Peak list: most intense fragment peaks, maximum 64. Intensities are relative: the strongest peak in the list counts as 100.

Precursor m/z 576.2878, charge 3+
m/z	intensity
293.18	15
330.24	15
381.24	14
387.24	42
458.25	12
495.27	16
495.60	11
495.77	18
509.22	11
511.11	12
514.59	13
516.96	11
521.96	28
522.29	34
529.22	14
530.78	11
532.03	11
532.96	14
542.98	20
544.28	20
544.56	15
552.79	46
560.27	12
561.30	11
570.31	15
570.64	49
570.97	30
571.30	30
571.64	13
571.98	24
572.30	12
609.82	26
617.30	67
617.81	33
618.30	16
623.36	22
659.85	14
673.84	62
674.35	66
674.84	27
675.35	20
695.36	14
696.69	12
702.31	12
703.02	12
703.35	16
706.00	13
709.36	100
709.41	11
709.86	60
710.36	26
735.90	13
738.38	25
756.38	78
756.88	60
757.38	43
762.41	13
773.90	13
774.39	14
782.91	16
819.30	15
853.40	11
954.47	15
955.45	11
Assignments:
381.24,y3
623.36,y5
738.38,y6
853.40,y7
954.47,y8
756.38,y13(2+)
387.24,b7(2+)
495.27,b9(2+)
552.79,b10(2+)
617.30,b11(2+)
673.84,b12(2+)
709.36,b13(2+)
293.18,y2-NH3
570.64,parent-H2O(3+)
955.45,y8 13C
Peptide: SKAKKDDTDDEIAKY
Reliability: very strong
Calculated mass: 1725.8421 Da
Error: -0.3 ppm
Matched intensity: 37%
Bonds covered: 8 of 14
Organism: Homo sapiens

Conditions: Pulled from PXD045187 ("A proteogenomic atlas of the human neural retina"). The specimen is from Homo sapiens. Retina homogenised, reduced/alkylated, in-solution digestion with trypsin, chymotrypsin or LysC+AspN; Evosep One C18 (30 samples/day), timsTOF Pro 2, positive mode dda-PASEF. Protease for the digest: chymotrypsin. MS/MS acquired on timsTOF Pro 2. Fragment tolerance: 0.5 m/z.